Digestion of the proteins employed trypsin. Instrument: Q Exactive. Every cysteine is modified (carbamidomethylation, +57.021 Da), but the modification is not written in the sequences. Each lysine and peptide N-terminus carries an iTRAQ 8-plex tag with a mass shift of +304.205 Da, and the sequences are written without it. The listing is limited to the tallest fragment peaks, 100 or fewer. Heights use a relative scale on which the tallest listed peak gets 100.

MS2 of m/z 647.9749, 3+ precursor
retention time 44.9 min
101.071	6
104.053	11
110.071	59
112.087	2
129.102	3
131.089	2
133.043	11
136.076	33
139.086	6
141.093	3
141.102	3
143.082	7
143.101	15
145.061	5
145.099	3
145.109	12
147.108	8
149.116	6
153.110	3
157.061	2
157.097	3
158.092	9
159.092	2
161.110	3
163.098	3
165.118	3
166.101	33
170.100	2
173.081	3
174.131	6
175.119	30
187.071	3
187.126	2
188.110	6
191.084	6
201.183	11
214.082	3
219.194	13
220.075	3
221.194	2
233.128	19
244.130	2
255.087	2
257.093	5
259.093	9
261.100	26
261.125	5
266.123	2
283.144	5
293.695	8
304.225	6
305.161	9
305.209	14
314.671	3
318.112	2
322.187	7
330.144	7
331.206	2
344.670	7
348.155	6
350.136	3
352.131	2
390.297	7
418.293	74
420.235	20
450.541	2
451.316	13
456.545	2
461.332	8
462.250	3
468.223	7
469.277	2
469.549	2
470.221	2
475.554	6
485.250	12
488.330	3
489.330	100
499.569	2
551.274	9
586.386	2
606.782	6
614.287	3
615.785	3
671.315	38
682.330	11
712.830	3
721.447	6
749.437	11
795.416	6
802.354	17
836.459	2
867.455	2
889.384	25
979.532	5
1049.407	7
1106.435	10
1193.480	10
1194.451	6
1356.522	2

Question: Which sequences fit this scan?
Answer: LAPYSGCSMGEYFR
P(correct): 99%

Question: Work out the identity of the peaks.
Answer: 104.053 = imm M | 112.087 = imm R-NH3 | 133.043 = imm C(cam) | 136.076 = imm Y | 145.061 = internal SG | 158.092 = y1-NH3 | 175.119 = y1 | 187.071 = internal GE | 305.161 = y2-NH3 | 305.209 = whole tag | 318.112 = internal MGE | 322.187 = y2 | 330.144 = internal PYS-H2O | 348.155 = internal PYS | 350.136 = internal GEY | 390.297 = a1 | 418.293 = b1 | 461.332 = a2 | 468.223 = y3-NH3 | 485.250 = y3 | 489.330 = b2 | 586.386 = b3 | 614.287 = y4 | 671.315 = y5 | 749.437 = b4 | 802.354 = y6 | 889.384 = y7 | 1049.407 = y8 | 1106.435 = y9 | 1193.480 = y10 | 1356.522 = y11

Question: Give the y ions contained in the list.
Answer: y1, y2, y3, y4, y5, y6, y7, y8, y9, y10 and y11.

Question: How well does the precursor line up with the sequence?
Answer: Expected m/z 647.9762; deviation -2.0 ppm.